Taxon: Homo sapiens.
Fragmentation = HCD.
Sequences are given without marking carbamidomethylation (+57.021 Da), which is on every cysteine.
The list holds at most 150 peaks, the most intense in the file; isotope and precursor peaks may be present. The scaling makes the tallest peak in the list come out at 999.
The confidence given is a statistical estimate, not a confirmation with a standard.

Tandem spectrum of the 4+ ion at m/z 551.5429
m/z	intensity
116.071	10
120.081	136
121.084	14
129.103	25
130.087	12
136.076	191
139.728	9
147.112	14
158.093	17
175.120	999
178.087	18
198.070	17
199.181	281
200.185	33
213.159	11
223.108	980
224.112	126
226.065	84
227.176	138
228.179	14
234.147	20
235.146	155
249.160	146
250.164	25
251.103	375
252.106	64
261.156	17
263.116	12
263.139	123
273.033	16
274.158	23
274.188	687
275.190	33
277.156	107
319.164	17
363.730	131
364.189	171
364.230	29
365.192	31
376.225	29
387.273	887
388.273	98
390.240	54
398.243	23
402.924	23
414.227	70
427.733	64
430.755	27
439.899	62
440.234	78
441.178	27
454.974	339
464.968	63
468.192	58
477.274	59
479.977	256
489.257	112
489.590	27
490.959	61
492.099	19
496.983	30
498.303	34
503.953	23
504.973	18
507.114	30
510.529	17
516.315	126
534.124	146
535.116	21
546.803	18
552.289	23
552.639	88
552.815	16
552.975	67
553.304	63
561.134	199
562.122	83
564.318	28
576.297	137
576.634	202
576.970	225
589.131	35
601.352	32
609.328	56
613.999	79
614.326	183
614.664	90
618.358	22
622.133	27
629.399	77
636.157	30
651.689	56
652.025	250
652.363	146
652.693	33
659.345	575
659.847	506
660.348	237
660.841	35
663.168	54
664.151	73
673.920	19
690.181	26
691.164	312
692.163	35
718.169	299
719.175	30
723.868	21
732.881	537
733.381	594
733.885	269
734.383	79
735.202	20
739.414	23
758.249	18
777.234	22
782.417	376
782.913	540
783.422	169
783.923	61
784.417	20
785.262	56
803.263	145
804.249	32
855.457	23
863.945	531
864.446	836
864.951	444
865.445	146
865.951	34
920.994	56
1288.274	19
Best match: SYLIYVFPDRPKDEVFSK, 0.99
Modifications: none
Elemental formula: C105H155N23O29
Matched intensity: 52%
Cleavages seen: 9 of 17
Species: Homo sapiens
Order taken from the database: S1-Y2, P8-D13, E14-F16
Interpreted peaks:
120.081 → immonium F
121.084 → immonium F 13C
129.103 → y1-H2O
130.087 → y1-NH3
136.076 → immonium Y
147.112 → y1
223.108 → a2
224.112 → a2 13C
234.147 → y2
251.103 → b2
252.106 → b2 13C
364.189 → b3
365.192 → b3 13C
376.225 → int IYV
390.240 → int YLI
439.899 → y11(3+)
440.234 → y11(3+) 13C
477.274 → b4
553.304 → int YLIY
576.297 → y14(3+)
576.634 → y14(3+) 13C
576.970 → y14(3+) 13C2
609.328 → y5
613.999 → y15(3+)
651.689 → y16(3+)
659.345 → y11(2+)
659.847 → y11(2+) 13C
660.348 → y11(2+) 13C2
723.868 → y12-H2O(2+)
732.881 → y12(2+)
733.381 → y12(2+) 13C
733.885 → y12(2+) 13C2
734.383 → y12(2+) 13C3
739.414 → b6
782.417 → y13(2+)
782.913 → y13(2+) 13C
783.422 → y13(2+) 13C2
783.923 → y13(2+) 13C3
863.945 → y14(2+)
864.446 → y14(2+) 13C
864.951 → y14(2+) 13C2
865.445 → y14(2+) 13C3